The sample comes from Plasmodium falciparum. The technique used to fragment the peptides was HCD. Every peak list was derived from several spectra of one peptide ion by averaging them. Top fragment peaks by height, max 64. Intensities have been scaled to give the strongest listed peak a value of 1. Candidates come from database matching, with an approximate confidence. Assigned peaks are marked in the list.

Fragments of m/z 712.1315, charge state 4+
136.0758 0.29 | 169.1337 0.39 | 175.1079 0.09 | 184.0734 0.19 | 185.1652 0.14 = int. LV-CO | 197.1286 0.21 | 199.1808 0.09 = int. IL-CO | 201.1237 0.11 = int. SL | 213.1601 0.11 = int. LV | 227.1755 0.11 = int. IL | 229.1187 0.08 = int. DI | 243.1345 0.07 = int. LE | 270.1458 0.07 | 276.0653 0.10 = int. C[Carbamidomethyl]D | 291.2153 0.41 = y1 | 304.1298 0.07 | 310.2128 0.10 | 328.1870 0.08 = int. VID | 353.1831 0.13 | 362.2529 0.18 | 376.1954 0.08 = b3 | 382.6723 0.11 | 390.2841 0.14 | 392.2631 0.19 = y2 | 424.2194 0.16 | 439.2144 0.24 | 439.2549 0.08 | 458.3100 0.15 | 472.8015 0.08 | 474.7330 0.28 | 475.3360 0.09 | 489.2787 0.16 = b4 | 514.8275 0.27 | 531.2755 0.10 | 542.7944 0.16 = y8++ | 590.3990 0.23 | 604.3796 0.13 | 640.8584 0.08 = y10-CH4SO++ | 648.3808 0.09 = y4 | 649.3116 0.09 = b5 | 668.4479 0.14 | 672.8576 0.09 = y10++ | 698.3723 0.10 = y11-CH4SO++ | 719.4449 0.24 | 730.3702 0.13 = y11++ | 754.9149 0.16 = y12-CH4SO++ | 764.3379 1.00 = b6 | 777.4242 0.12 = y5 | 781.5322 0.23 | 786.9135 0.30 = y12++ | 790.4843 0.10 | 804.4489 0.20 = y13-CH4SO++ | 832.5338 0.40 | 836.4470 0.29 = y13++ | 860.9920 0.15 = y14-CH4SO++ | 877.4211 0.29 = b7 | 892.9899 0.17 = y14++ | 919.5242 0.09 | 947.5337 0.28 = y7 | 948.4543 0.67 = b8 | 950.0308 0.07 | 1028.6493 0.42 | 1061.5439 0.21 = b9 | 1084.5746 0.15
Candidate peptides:
- [iTRAQ4plex]-GSSLC[Carbamidomethyl]DIAILVIDLM[Oxidation]HGLEQQTK[iTRAQ4plex], high
Mods: an iTRAQ 4-plex tag on the N-terminus, carbamidomethylation on C5, oxidation on M15 and an iTRAQ 4-plex tag on K23
Formula: C117[13C]6H209N31[15N]2O39S2
Calculated mass: 2844.4969 Da
Share of listed intensity explained: 53%
Cleavages seen: 17 of 22
Order not fixed by the main ion series: G1-S3, L14-M15, G17-L18